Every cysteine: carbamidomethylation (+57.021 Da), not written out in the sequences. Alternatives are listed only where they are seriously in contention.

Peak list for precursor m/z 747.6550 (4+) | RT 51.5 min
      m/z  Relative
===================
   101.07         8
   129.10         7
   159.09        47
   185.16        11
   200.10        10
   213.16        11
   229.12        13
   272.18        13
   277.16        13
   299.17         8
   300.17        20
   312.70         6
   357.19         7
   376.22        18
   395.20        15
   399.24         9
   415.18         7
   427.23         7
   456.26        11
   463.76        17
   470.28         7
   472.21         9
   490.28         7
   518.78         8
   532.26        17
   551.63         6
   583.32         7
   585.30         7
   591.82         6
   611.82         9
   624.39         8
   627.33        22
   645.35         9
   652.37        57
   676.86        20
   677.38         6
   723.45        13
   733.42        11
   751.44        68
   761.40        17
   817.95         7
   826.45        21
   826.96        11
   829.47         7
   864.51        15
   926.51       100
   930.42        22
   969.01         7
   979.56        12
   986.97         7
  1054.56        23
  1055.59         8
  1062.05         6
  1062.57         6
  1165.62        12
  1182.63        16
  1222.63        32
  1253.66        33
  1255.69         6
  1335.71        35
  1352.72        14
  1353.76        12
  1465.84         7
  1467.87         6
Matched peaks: 101.07 = imm. Q; 159.09 = imm. W; 185.16 = int. VI-CO; 200.10 = int. AQ; 213.16 = int. VI; 229.12 = int. DI; 272.18 = int. LW-CO; 277.16 = b(5)++; 299.17 = int. VAQ; 300.17 = int. LW; 357.19 = int. GLW; 376.22 = b(7)++; 395.20 = y(3); 415.18 = int. IDAD; 427.23 = int. VAQQ; 456.26 = b(4); 463.76 = y(8)++; 490.28 = b(9)++; 532.26 = y(4); 583.32 = b(11)++; 591.82 = y(10)++; 611.82 = b(12)++; 627.33 = y(11)++; 645.35 = y(5); 652.37 = b(6); 676.86 = y(12)++; 733.42 = y(13)++; 751.44 = b(7); 761.40 = b(14)++; 817.95 = b(15)++; 826.45 = y(14)++; 829.47 = y(7); 864.51 = b(8); 926.51 = y(8); 969.01 = y(17)++; 979.56 = b(9); 1054.56 = y(9); 1062.05 = y(19)++; 1165.62 = b(11); 1182.63 = y(10); 1222.63 = b(12); 1253.66 = y(11); 1335.71 = b(13); 1352.72 = y(12); 1465.84 = y(13)
Possible peptides:
- ARDIPVVIDADGLWLVAQQPALIHGYR via the M+1 peak (good, 90%)
Elemental formula: C137H216N38O37; Theoretical neutral mass: 2985.6189 Da; Matched intensity: 83%; Species: Homo sapiens; Order taken from the database: A1-I4, A21-L22, G25-R27

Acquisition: The sample was taken from Homo sapiens. The digestion used trypsin. The spectra were recorded with HCD fragmentation.